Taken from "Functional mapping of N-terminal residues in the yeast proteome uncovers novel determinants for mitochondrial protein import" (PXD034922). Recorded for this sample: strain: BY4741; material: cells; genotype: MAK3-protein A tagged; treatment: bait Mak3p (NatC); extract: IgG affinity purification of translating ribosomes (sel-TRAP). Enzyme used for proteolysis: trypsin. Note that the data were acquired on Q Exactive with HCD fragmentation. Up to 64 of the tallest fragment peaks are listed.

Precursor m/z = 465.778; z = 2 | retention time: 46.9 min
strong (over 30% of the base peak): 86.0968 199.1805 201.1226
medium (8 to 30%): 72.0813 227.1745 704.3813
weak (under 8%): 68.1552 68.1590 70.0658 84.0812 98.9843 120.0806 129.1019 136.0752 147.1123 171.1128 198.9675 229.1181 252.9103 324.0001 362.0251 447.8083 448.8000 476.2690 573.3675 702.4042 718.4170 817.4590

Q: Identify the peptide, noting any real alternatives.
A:
1) ILLDLSEK: strong, 95%

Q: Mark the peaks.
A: 84.08 (imm K-NH3), 86.10 (imm L/I), 129.10 (y1-H2O), 147.11 (y1), 199.18 (a2), 201.12 (LS internal), 227.17 (b2), 229.12 (LD internal), 476.27 (y4), 704.38 (y6), 817.46 (y7)